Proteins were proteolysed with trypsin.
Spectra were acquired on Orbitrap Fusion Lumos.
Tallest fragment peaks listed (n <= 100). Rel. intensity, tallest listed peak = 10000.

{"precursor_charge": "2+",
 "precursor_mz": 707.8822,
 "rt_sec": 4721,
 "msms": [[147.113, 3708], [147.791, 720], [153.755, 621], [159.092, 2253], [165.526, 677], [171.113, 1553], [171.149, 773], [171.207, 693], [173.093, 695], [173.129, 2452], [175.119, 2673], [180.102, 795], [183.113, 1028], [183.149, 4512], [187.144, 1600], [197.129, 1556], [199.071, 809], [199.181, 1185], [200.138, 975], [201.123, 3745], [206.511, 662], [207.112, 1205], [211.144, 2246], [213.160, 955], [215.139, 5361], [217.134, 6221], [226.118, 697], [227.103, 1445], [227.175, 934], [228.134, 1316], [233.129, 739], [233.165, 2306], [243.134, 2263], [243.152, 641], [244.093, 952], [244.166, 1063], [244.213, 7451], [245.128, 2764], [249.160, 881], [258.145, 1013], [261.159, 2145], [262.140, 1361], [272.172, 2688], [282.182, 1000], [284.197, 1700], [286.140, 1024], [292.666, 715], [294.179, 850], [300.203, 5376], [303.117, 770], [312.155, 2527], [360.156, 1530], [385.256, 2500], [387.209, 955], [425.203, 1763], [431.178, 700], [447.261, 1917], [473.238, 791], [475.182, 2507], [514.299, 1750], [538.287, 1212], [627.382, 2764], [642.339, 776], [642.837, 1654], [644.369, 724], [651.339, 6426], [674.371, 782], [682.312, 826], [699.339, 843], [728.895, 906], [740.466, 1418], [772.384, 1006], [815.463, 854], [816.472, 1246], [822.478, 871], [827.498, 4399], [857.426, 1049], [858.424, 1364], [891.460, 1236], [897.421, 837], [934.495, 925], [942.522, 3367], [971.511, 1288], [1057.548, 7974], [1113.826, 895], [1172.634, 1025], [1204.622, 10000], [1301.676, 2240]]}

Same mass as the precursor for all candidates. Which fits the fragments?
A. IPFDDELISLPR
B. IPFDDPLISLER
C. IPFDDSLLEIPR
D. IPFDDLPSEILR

Select C (IPFDDSLLEIPR).

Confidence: very high
Annotation: y10 = 1204.622; y9 = 1057.548; y11++ = 651.339; a2 = 183.149; y7 = 827.498; y8 = 942.522; y5 = 627.382; y2 = 272.172; y1 = 175.119; internal PFDD = 475.182; y3 = 385.256; b2 = 211.144; y11 = 1301.676; y4 = 514.299; internal PFD = 360.156; y6 = 740.466; b4 = 473.238; y11-H2O++ = 642.339; internal DDSL = 431.178